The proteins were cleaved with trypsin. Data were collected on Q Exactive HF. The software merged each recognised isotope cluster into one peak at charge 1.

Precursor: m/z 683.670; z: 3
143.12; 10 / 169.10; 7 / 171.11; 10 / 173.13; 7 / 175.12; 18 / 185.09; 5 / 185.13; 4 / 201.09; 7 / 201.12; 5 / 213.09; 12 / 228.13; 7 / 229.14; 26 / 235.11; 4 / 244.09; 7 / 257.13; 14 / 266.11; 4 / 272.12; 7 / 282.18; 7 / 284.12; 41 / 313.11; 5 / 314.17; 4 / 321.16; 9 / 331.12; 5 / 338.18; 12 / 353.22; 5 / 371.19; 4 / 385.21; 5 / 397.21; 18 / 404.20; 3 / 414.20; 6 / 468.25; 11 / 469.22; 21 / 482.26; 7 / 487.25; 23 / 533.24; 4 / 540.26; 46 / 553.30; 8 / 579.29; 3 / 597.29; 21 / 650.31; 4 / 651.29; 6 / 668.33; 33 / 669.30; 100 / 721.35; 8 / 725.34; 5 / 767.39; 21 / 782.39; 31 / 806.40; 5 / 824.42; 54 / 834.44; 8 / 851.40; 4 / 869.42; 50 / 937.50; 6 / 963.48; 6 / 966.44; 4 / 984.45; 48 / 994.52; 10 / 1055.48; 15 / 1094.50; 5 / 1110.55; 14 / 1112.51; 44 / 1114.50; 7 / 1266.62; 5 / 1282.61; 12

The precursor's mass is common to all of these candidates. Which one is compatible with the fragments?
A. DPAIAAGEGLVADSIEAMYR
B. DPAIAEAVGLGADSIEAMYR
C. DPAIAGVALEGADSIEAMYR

B, that is, DPAIAEAVGLGADSIEAMYR. Count of matched b and y ions: 15 for A, 21 for B and 16 for C.

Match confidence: 0.99
Identified fragments:
- 143.12: internal-AV-CO
- 169.10: internal-PA
- 171.11: internal-AV
- 173.13: internal-SI-CO
- 175.12: y1+
- 185.09: a2+
- 185.13: internal-AI
- 201.09: internal-AE
- 201.12: internal-SI
- 213.09: b2+
- 228.13: internal-AVG
- 244.09: internal-GAD
- 266.11: b3-H2O+
- 272.12: internal-AEA
- 282.18: internal-PAI
- 284.12: b3+
- 314.17: internal-IAE
- 321.16: y2-NH3+
- 331.12: internal-GADS
- 338.18: y2+
- 353.22: internal-PAIA
- 371.19: internal-AEAV
- 385.21: internal-AIAE
- 397.21: b4+
- 468.25: b5+
- 469.22: y3+
- 482.26: internal-PAIAE
- 540.26: y4+
- 553.30: internal-PAIAEA
- 597.29: b6+
- 650.31: b7-H2O+
- 651.29: y5-H2O+
- 668.33: b7+
- 669.30: y5+
- 767.39: b8+
- 782.39: y6+
- 806.40: b9-H2O+
- 824.42: b9+
- 851.40: y7-H2O+
- 869.42: y7+
- 937.50: b10+
- 966.44: y8-H2O+
- 984.45: y8+
- 994.52: b11+
- 1055.48: y9+
- 1094.50: y10-H2O+
- 1112.51: y10+
- 1282.61: y12+